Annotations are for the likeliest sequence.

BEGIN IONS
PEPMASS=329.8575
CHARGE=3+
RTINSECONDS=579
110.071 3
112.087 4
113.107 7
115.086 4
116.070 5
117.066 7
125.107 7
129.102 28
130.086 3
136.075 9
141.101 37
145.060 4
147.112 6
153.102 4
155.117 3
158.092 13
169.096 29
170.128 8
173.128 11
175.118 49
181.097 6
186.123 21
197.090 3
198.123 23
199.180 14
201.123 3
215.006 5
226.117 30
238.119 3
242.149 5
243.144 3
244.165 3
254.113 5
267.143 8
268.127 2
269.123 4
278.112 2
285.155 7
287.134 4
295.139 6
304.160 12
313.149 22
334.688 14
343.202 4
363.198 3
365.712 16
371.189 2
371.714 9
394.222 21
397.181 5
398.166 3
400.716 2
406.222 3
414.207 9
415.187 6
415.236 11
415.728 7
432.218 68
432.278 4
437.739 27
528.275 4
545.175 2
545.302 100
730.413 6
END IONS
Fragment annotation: {"y1 +R": 175.118, "y2 +E": 304.160, "y3 +Q": 432.218, "y4 +I": 545.302, "y5 +K[Carbamidomethyl]": 730.413, "y5^2+": 365.712, "y6^2+ +G": 394.222, "y7^2+ +S": 437.739, "b2 +LS": 201.123, "y1-17": 158.092, "y2-17": 287.134, "y3-18": 414.207, "y3-17": 415.187, "y4-17": 528.275, "a2": 173.128, "internal SG-28": 117.066, "internal SG": 145.060, "internal IQ": 242.149, "internal GK[Carbamidomethyl]": 243.144, "internal IQE": 371.189, "imm. R-17": 112.087}
Top candidate: LSGK[Carbamidomethyl]IQER
Confidence: probable, 90%
Modified residues: carbamidomethylation on K4 | Molecular formula: C41H74N14O14 | Monoisotopic mass: 986.5509 Da | Precursor mass error: -0.2 ppm | Share of listed intensity explained: 50% | Cleavages seen: 7 of 7 | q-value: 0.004

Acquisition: Protein cleavage by trypsin. Data were collected with HCD fragmentation on Q Exactive.